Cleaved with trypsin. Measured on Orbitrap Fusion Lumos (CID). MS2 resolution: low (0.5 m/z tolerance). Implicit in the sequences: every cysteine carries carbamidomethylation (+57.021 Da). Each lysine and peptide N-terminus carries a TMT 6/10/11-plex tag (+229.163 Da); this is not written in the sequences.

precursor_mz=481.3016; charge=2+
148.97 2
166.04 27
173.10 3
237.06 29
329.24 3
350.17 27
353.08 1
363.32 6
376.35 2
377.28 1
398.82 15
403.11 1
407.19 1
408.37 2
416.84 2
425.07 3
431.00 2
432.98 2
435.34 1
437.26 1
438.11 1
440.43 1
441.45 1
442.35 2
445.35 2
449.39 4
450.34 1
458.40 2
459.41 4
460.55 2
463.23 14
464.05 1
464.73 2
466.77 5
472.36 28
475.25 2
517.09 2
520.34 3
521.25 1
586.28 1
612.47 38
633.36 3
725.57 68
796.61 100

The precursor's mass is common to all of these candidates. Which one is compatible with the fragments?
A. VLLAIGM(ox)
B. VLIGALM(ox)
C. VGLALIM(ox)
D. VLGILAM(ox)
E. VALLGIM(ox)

Answer: D (VLGILAM(ox)).

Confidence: 99%
What each peak is: {"796.61": "b6", "725.57": "b5", "612.47": "b4", "237.06": "y2", "472.36": "parent-H2O^2+", "350.17": "y3", "166.04": "y1", "463.23": "y4", "329.24": "b1", "633.36": "y6", "520.34": "y5", "442.35": "b2", "464.05": "y4 isotope", "521.25": "y5 isotope"}